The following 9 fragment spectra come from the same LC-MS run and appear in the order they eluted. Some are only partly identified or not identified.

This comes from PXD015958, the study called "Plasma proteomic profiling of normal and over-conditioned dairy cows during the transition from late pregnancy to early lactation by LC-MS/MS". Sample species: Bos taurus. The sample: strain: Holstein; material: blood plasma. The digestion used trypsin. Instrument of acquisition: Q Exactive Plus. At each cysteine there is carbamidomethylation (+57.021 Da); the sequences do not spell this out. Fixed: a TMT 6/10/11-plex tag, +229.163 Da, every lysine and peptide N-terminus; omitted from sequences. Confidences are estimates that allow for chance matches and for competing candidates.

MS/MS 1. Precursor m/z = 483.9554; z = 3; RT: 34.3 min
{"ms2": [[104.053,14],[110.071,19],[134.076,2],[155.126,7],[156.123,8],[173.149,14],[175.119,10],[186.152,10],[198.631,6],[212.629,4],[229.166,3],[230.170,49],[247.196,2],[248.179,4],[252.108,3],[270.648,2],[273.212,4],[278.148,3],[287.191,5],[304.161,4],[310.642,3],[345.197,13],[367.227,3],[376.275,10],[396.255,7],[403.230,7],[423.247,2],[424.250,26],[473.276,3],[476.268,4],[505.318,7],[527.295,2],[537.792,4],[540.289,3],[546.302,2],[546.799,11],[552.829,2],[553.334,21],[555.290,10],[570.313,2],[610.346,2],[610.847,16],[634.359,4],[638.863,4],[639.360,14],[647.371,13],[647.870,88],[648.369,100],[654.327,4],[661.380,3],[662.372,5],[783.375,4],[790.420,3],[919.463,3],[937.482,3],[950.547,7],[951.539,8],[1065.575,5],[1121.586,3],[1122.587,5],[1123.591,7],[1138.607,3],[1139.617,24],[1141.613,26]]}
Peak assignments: 376.275 y1, 505.318 y2, 634.359 y3, 553.334 y6++, 345.197 b1, 473.276 b5++, 537.792 b6++, 230.170 intact tag
Peptide candidates:
- N(+0.98)GGKEEK, probability 50%
Neutral mass: 1448.844 Da

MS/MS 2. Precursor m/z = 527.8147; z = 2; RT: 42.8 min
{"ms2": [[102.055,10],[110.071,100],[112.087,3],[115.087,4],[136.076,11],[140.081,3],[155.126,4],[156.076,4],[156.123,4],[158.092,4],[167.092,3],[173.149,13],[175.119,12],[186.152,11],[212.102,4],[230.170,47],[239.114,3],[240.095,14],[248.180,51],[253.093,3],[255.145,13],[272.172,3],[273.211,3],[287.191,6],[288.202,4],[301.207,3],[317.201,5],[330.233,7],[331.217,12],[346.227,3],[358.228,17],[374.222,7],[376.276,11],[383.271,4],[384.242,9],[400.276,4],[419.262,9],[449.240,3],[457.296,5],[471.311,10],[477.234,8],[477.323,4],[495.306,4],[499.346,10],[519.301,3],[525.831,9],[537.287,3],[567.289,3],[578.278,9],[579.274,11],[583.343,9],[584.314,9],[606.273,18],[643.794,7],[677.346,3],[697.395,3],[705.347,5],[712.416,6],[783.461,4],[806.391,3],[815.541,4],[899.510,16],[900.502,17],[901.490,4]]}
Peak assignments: 175.119 y1, 272.172 y2, 584.314 y6, 697.395 y7, 358.228 b1, 471.311 b2, 712.416 b5, 783.461 b6, 158.092 y1-NH3, 255.145 y2-NH3, 567.289 y6-NH3, 330.233 a1, 519.301 p-NH3++, 112.087 immonium R-NH3, 230.170 intact tag
Peptide candidates:
- QIPGSAPR, probability 98%
Neutral mass: 1053.615 Da

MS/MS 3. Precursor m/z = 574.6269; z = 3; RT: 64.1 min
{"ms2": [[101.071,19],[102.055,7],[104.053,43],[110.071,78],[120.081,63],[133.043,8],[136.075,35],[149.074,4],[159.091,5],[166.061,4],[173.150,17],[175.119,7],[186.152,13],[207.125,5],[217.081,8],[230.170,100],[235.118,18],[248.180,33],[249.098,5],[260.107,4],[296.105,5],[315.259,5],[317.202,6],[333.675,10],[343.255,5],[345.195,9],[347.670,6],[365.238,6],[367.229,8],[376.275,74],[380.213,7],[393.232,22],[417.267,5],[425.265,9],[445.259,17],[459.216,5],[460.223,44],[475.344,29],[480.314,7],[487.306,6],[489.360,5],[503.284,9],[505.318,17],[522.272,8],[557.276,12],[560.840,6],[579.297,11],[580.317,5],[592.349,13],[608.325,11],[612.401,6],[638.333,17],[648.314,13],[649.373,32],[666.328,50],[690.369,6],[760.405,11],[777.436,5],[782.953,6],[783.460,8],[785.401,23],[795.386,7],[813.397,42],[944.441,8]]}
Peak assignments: 376.275 y1, 505.318 y2, 592.349 y3, 649.373 y4, 777.436 y5, 393.232 b1, 522.272 b2, 579.297 b3, 666.328 b4, 813.397 b5, 944.441 b6, 487.306 y2-H2O, 760.405 y5-NH3, 380.213 y5-H2O++, 648.314 b4-H2O, 795.386 b5-H2O, 365.238 a1, 638.333 a4, 785.401 a5, 217.081 int(SE), 260.107 int(MQ), 101.071 immonium Q, 102.055 immonium E, 104.053 immonium M, 120.081 immonium F, 136.075 immonium Y, 230.170 intact tag
Peptide candidates:
- YEGSFMQGSEK picked at isotope +1, probability 99%
Taxon: Bos taurus | Neutral mass: 1720.859 Da (M+1 peak)

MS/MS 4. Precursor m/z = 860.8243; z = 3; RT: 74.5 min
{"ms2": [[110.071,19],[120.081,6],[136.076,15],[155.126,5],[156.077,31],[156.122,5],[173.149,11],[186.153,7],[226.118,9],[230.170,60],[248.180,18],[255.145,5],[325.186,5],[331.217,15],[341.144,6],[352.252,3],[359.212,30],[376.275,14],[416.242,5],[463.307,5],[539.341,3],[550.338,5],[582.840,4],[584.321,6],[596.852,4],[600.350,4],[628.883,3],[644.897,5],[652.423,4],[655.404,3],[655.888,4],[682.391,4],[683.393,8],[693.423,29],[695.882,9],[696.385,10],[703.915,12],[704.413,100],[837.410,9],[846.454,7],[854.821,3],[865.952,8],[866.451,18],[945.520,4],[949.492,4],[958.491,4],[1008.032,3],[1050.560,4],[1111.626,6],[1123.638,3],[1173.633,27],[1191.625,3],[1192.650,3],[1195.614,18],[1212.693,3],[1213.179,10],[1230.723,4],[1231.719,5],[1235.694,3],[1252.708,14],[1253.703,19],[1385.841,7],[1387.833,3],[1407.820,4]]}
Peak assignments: 376.275 y1, 463.307 y2, 655.888 y7++, 1407.820 y8, 704.413 y8++, 1111.626 y15++, 359.212 b1, 584.321 b3, 683.393 b4, 846.454 b5, 945.520 b6, 1173.633 b8, 331.217 a1, 854.821 p-H2O+++, 325.186 int(PQV), 136.076 immonium Y, 230.170 intact tag
Peptide candidates:
- EPQVYVLDPPKEELSK + a sodium ion in place of a proton (+21.982 Da) (site open), probability 90%
Neutral mass: 2579.451 Da

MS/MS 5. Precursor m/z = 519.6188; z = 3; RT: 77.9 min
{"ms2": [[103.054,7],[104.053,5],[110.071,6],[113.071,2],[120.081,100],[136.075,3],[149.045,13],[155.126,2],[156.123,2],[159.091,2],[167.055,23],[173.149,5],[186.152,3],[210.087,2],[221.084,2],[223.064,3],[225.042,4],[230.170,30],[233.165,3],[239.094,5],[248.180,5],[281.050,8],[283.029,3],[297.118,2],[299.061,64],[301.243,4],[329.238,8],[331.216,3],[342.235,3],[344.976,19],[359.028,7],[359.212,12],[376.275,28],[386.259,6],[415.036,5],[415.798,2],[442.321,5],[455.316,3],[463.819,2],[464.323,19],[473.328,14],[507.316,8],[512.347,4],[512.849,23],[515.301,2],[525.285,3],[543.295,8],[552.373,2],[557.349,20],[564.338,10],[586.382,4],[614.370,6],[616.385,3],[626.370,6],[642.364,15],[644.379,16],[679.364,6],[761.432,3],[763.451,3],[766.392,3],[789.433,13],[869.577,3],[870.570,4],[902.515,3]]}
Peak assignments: 376.275 y1, 507.316 y2, 564.338 y3, 679.364 y4, 766.392 y5, 329.238 b1, 442.321 b2, 557.349 b3, 644.379 b4, 626.370 b4-H2O, 301.243 a1, 616.385 a4, 104.053 immonium M, 120.081 immonium F, 230.170 intact tag
Peptide candidates:
- VLDSFSN(+0.98)GMK, probability 90%
Taxon: Bos taurus | Neutral mass: 1555.835 Da

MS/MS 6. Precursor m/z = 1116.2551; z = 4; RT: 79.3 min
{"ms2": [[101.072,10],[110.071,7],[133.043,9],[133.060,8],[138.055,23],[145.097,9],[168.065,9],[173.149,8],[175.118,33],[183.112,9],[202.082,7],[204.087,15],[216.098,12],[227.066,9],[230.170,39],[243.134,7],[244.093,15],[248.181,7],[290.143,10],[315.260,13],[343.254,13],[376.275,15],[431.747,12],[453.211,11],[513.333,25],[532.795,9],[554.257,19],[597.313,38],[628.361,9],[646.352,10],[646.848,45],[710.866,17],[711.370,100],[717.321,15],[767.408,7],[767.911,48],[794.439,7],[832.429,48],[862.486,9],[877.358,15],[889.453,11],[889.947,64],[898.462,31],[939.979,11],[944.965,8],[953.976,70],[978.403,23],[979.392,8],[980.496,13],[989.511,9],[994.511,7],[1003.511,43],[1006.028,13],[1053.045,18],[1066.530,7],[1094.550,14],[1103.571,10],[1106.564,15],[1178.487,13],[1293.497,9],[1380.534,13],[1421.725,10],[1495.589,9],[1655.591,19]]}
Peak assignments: 175.118 y1, 290.143 y2, 453.211 y3, 554.257 y4, 717.321 y5, 877.358 y6, 978.403 y7, 1178.487 y9, 1293.497 y10, 1380.534 y11, 1655.591 y13, 862.486 b3, 431.747 b3++, 532.795 b5++, 597.313 b6++, 646.848 b7++, 1421.725 b8, 711.370 b8++, 767.911 b9++, 832.429 b10++, 889.947 b11++, 953.976 b12++, 1003.511 b13++, 1053.045 b14++, 1103.571 b15++, 944.965 b12-H2O++, 994.511 b13-H2O++, 1094.550 b15-H2O++, 202.082 int(SN), 216.098 int(SQ), 243.134 int(EL), 244.093 int(DQ), 101.072 immonium Q, 133.043 immonium C(cam), 230.170 intact tag
Peptide candidates:
- KCDTTEVELEDQVVTASQSNICDSDAETCYTYDR picked at isotope +1, probability 70%
- KCDTTEVELEDQVVTASQSN(+0.98)ICDSDAETCYTYDR, probability 20%
- KCDTTEVELEDQVVTASQ(+0.98)SNICDSDAETCYTYDR, probability 5%
Taxon: Bos taurus | Neutral mass: 4460.991 Da (M+1 peak)

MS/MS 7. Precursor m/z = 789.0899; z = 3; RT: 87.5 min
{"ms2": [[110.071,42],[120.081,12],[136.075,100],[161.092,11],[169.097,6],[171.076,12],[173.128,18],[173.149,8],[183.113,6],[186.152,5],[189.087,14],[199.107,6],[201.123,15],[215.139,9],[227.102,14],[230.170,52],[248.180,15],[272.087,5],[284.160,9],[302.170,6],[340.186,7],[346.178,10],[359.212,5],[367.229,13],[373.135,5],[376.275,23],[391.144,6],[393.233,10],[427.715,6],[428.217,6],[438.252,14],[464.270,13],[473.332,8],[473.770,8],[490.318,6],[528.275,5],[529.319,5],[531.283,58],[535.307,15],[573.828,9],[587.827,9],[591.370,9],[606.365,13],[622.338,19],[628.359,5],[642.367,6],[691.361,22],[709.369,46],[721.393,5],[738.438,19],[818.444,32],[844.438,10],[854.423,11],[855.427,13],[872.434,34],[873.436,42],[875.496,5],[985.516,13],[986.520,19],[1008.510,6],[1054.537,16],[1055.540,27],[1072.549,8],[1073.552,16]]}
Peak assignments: 376.275 y1, 490.318 y2, 535.307 b3, 622.338 b4, 110.071 immonium H, 120.081 immonium F, 230.170 intact tag
Peptide candidates:
- FTGSQ(+0.98)PFGRGVEHATANK picked at isotope +2, probability 30%
- FTGSQPFGRGVEHATANK picked at isotope +3, probability 10%
Neutral mass: 2364.248 Da (M+2 peak)

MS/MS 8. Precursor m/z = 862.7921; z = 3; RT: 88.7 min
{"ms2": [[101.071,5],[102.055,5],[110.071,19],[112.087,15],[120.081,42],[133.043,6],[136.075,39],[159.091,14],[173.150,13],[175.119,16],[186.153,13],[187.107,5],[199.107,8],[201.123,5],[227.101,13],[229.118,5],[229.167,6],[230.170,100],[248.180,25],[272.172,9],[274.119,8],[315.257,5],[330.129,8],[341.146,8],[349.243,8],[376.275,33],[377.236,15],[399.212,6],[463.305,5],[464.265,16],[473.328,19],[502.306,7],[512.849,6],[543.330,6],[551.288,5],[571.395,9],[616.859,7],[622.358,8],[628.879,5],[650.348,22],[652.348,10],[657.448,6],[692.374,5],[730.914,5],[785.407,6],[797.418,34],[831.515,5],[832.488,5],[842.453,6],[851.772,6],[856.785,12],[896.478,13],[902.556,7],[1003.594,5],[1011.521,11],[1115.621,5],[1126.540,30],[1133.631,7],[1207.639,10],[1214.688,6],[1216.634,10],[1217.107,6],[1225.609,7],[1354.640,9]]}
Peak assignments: nothing assigned
Peptide candidates: no confident match
Neutral mass: 2585.354 Da

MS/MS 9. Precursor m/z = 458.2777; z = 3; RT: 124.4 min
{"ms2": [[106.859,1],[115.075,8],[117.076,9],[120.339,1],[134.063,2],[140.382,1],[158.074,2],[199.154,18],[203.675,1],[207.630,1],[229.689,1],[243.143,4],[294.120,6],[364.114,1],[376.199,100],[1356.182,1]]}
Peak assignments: nothing assigned
Peptide candidates: none found
Neutral mass: 1371.811 Da